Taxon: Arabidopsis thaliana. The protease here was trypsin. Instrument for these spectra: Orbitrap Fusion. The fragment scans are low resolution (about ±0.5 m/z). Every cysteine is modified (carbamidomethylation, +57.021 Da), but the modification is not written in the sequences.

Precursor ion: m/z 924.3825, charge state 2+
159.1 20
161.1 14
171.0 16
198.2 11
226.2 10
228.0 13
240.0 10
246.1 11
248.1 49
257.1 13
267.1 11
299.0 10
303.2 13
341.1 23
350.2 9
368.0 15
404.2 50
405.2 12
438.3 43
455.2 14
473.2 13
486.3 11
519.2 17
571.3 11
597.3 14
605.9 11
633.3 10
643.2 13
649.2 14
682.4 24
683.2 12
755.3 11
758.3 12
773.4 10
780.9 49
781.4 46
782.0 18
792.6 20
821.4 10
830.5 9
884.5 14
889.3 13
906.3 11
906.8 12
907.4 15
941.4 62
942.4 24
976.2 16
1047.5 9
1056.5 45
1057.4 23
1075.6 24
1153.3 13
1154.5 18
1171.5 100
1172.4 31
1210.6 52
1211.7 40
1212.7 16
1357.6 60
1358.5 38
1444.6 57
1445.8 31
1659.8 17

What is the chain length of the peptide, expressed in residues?
A total of 18 residues.

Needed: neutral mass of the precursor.
Applying (m/z − 1.00728) × 2 yields 1846.750 Da.

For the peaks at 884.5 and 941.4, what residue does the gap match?
The gap amounts to 56.9; the matching residue is glycine (G) at residue mass 57.0.

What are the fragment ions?
248.1 (y2+); 519.2 (y5+); 682.4 (y6+); 884.5 (y8+); 941.4 (y9+); 1056.5 (y10+); 1171.5 (y11+); 1357.6 (y12+); 1444.6 (y13+); 773.4 (y14++); 1659.8 (y16+); 830.5 (y16++); 246.1 (b3+); 303.2 (b4+); 907.4 (b9+); 1154.5 (y11-NH3+); 821.4 (y16-H2O++); 171.0 (b2-H2O+); 228.0 (b3-H2O+); 473.2 (b6-H2O+); 161.1 (a2+); 649.2 (a7+); 404.2 (b5+ or y4+); 159.1 (imm(W)); 942.4 (y9+ M+1); 1057.4 (y10+ M+1); 1172.4 (y11+ M+1); 1358.5 (y12+ M+1); 1445.8 (y13+ M+1)

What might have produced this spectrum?
STGGTSWDDGSDYDGVTK - near certain

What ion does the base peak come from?
The ion observed at m/z 1171.5 is y11+. It represents the last 11 residues (DDGSDYDGVTK), charge 1+.

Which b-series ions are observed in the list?
b3, b4 and b9.

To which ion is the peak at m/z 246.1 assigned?
Assignment for m/z 246.1: b3+, i.e. the first 3 residues (STG), charge 1+.